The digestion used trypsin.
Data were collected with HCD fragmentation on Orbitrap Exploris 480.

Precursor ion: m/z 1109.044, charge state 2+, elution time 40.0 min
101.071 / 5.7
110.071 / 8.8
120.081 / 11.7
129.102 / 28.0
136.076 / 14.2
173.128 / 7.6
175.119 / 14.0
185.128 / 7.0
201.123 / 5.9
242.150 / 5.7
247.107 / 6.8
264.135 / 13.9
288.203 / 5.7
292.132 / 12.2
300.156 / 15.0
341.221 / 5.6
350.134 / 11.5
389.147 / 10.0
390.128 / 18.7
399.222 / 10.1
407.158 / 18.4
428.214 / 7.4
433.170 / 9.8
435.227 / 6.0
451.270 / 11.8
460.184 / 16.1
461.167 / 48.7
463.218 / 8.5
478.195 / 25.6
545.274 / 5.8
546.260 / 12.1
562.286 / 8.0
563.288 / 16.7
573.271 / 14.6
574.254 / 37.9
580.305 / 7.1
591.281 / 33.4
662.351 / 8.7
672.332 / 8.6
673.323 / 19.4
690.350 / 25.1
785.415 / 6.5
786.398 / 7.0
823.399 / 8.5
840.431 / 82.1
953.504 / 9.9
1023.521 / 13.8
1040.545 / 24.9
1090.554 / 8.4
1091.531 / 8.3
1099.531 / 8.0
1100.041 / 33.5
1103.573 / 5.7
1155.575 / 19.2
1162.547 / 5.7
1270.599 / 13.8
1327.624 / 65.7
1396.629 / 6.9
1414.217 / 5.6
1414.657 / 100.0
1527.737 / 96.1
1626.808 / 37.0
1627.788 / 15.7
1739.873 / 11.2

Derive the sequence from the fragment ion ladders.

In neutral form, the 2+ precursor at m/z 1109.044 has a mass of 2216.073 Da.

y series, C-terminal residue first, counted from water plus a proton (19.018):
y1 175.119: +156.101 = R
y2 288.203: +113.084 = L/I
y3 451.270: +163.067 = Y
y4 580.305: +129.035 = E
y6 840.431: +260.126 = a gap consistent with L/I + M(+15.99), or P + Y
y7 953.504: +113.073 = L/I
y8 1040.545: +87.041 = S
y9 1155.575: +115.030 = D
y10 1270.599: +115.024 = D
y11 1327.624: +57.025 = G
y12 1414.657: +87.033 = S
y13 1527.737: +113.080 = L/I
y14 1626.808: +99.071 = V
y15 1739.873: +113.065 = L/I
From the last y ion up to MH+: 477.21 = residues not identified by this step

The b series is read from the N-terminus and starts from a proton (1.007):
b2 292.132: +291.125 = a gap consistent with Q + Y
b3 407.158: +115.026 = D
b4 478.195: +71.037 = A
b5 591.281: +113.086 = L/I
b6 690.350: +99.069 = V

Reading, N- to C-terminus: (291.125 Da)DALVLSGDDSL(260.126 Da)EYLR (unresolved stretches are given as masses). L is written for L/I.

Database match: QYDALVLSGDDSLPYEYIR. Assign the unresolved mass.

- QY: calculated 291.122, observed 291.125
- PY: calculated 260.116, observed 260.126
The whole peptide comes to 2216.064 Da, against 2216.073 measured.

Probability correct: 99%
Fragment ions: 175.119 y1 | 288.203 y2 | 451.270 y3 | 580.305 y4 | 840.431 y6 | 953.504 y7 | 1040.545 y8 | 1155.575 y9 | 1270.599 y10 | 1327.624 y11 | 1414.657 y12 | 1527.737 y13 | 1626.808 y14 | 1739.873 y15 | 292.132 b2 | 407.158 b3 | 478.195 b4 | 591.281 b5 | 690.350 b6 | 563.288 y4-NH3 | 823.399 y6-NH3 | 1023.521 y8-NH3 | 1396.629 y12-H2O | 389.147 b3-H2O | 390.128 b3-NH3 | 460.184 b4-H2O | 461.167 b4-NH3 | 573.271 b5-H2O | 574.254 b5-NH3 | 672.332 b6-H2O | 673.323 b6-NH3 | 785.415 b7-H2O | 786.398 b7-NH3 | 101.071 a1 | 264.135 a2 | 662.351 a6 | 1100.041 prec-H2O++ | 173.128 internal LS-CO | 185.128 internal AL | 201.123 internal LS | 300.156 internal DAL | 350.134 internal YDA | 399.222 internal DALV | 463.218 internal YDAL | 136.076 immonium Y